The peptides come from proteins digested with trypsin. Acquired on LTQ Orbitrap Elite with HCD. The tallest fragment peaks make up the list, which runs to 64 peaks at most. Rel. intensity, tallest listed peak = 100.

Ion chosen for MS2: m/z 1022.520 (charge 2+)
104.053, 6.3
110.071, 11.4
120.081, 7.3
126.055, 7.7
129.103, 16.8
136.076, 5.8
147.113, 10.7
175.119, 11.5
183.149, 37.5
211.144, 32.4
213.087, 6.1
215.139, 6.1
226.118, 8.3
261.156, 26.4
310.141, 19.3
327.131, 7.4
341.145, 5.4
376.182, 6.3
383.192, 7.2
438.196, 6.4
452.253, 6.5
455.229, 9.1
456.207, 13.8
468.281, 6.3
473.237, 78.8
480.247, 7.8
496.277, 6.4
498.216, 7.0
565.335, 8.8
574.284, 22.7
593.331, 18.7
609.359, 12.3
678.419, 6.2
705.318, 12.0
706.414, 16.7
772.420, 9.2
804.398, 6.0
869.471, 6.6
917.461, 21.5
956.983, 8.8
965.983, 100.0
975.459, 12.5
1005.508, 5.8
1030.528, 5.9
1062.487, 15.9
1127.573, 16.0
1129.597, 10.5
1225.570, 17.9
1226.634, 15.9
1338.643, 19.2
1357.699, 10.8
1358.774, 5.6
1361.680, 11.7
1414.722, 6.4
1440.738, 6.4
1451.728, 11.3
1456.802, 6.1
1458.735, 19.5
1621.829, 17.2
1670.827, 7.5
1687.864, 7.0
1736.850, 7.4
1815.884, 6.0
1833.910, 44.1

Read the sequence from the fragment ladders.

Precursor at m/z 1022.520 and 2+, hence neutral mass 2043.025 Da.

y series (read from the C-terminus; start 19.018, water plus a proton):
y1 147.113: +128.095 = K
y2 261.156: +114.043 = N
y3 376.182: +115.026 = D
y4 473.237: +97.055 = P
y5 574.284: +101.047 = T
y6 705.318: +131.034 = M
y7 804.398: +99.080 = V
y9 975.459: +171.061 = a gap, perhaps G + N
y10 1062.487: +87.028 = S
y11 1225.570: +163.083 = Y
y12 1338.643: +113.073 = L/I
y13 1451.728: +113.085 = L/I
y15 1621.829: +170.101 = a gap, perhaps A + V, or G + L/I
y16 1736.850: +115.021 = perhaps D
y17 1833.910: +97.060 = P
Remainder from the last y ion to MH+: 210.12 = a gap, perhaps L/I + P

b series, read from the N-terminus, starting from a proton (1.007):
b2 211.144: +210.137 = a gap, perhaps L/I + P
b 480.247: +269.103 = a gap that this step does not resolve
b 593.331: +113.084 = L/I
b 706.414: +113.083 = L/I

b 480.247 plus y 1621.829 differs from the neutral mass plus two protons by 57.04 = G

Result: {210.137}P{115.021}GLLLYS{171.061}VMTPDNK, incomplete where a mass is shown. L stands for leucine or isoleucine, which have the same mass.

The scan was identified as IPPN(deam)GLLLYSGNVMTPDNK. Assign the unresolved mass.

210.137 Da is IP, whose residues add up to 210.137.
115.021 Da is N(deam), whose residues add up to 115.027.
171.061 Da is GN, whose residues add up to 171.064.
Calculated mass 2043.035 Da; observed 2043.025 Da.

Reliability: 99%
Assigned peaks: Imm-M (104.053) | y1-H2O (129.103) | Imm-Y (136.076) | y1 (147.113) | a2 (183.149) | b2 (211.144) | int(PN(deam)) (213.087) | y2 (261.156) | int(PPN(deam)) (310.141) | int(PDN) (327.131) | y3 (376.182) | int(PN(deam)GL) (383.192) | a5 (452.253) | y4-H2O (455.229) | y4-NH3 (456.207) | y4 (473.237) | b5 (480.247) | int(PN(deam)GLL) (496.277) | a6 (565.335) | y5 (574.284) | b6 (593.331) | int(PN(deam)GLLL) (609.359) | a7 (678.419) | y6 (705.318) | b7 (706.414) | y7 (804.398) | y17^2 (917.461) | y18-H2O^2 (956.983) | y18^2 (965.983) | y9 (975.459) | y10 (1062.487) | y11 (1225.570) | y12 (1338.643) | y13 (1451.728) | y15 (1621.829) | y16 (1736.850) | y17-H2O (1815.884) | y17 (1833.910)